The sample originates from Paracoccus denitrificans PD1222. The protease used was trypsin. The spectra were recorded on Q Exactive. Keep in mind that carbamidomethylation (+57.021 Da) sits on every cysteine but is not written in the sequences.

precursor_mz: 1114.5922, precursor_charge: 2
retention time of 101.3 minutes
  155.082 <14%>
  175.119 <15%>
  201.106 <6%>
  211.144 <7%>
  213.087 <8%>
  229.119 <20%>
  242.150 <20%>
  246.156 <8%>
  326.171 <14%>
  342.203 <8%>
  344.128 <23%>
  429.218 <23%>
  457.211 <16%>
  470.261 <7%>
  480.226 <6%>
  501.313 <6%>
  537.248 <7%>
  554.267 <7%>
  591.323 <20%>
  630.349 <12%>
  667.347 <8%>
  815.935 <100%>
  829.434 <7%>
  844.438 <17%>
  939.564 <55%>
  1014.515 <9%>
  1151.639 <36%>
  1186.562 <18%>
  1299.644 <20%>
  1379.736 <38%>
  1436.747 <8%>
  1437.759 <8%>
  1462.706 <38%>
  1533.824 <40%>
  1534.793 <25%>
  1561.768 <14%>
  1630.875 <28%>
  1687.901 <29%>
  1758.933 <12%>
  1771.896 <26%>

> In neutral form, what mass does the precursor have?
It comes to 2227.170 Da, via (m/z − 1.00728) × 2.

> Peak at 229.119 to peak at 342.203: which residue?
The gap is 113.084, which matches leucine or isoleucine (L/I), residue mass 113.084.

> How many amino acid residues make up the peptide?
22 residues long.

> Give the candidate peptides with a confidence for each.
VELQAGPPGPMPDPVIEAAIAR
Chance of being right: 99%
Not ruled out: n/a

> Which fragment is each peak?
  155.082 int. GP
  175.119 y1
  213.087 int. PD
  229.119 b2
  242.150 int. LQ
  246.156 y2
  342.203 b3
  344.128 int. MPD
  470.261 b4
  480.226 int. PPGPM
  501.313 y5
  630.349 y6
  815.935 y16 2+
  844.438 y17 2+
  939.564 y9
  1151.639 y11
  1379.736 y13
  1436.747 y14
  1437.759 y14 M+1
  1533.824 y15
  1630.875 y16
  1687.901 y17
  1758.933 y18

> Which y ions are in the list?
y1, y2, y5, y6, y9, y11, y13, y14, y15, y16, y17 and y18.

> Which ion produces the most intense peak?
The signal at m/z 815.935 corresponds to y16 2+, namely the last 16 residues (PPGPMPDPVIEAAIAR), charge 2+.